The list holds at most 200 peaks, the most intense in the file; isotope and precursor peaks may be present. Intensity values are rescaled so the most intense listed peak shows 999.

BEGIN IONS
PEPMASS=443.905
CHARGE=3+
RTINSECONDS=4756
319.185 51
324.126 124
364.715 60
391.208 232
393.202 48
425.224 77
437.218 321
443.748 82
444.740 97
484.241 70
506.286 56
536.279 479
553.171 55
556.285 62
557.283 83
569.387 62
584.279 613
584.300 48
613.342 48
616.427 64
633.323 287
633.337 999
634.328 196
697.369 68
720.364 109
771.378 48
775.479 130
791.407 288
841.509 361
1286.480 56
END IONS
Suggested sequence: EHGLFIPDVFR
P(correct): 0.99
Modifications: none
Molecular formula: C63H92N16O16
Annotated peaks: b3 = 324.126; y6-H2O++ = 364.715; b4 = 437.218; y4 = 536.279; a5 = 556.285; b5 = 584.279; y5 = 633.337; b6 = 697.369

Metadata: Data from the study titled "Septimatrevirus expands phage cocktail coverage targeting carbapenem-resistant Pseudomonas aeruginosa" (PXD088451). For digestion, trypsin was used. MS/MS acquired on timsTOF HT.